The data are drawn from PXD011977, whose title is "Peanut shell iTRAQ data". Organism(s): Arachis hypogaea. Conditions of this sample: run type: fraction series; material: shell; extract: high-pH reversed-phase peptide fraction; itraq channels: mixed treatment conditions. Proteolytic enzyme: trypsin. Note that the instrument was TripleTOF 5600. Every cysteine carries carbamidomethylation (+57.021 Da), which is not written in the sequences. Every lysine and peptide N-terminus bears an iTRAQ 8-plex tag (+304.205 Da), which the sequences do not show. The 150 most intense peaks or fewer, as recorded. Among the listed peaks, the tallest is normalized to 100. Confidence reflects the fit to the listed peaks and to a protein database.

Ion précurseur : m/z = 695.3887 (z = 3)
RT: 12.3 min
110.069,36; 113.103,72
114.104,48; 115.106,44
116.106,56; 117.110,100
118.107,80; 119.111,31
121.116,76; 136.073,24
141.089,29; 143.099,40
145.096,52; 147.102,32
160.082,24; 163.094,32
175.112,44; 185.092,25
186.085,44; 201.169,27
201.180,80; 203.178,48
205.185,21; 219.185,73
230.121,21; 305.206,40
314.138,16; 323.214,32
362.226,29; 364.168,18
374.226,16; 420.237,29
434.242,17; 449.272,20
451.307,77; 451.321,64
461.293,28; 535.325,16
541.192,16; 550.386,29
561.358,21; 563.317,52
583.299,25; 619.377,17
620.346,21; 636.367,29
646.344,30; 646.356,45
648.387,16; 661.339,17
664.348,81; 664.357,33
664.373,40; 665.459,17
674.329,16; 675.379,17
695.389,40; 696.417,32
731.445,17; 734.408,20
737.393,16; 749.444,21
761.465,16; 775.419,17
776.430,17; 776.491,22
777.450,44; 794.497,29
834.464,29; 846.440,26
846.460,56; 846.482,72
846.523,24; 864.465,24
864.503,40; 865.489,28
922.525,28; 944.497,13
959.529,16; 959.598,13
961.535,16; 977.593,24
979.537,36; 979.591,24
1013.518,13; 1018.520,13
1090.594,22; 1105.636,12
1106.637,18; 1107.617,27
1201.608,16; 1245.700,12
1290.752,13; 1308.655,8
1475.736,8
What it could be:
- GSNTLSIQGQEDVK (confidence 99%)
Formula: C74[13C]14H150N24[15N]2O31; Backbone bonds with an ion: 10 of 13; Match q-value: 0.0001; Protein's organism: Arachis hypogaea; Measured neutral mass: 2083.144 Da
Peak assignments: {"113.10": "tag reporter", "114.10": "tag reporter", "115.11": "tag reporter", "116.11": "tag reporter", "117.11": "tag reporter", "118.11": "tag reporter", "119.11": "tag reporter", "121.12": "tag reporter", "449.27": "b2", "451.32": "y1", "535.33": "a3", "550.39": "y2", "563.32": "b3", "636.37": "a4", "646.34": "b4-H2O", "648.39": "y3-NH3", "664.36": "b4", "695.39": "prec+++", "777.45": "b5", "846.46": "b6-H2O", "864.47": "b6", "922.53": "y5", "959.53": "b7-H2O", "961.54": "y6-H2O", "979.54": "y6", "1090.59": "y7-NH3", "1105.64": "b8", "1107.62": "y7"}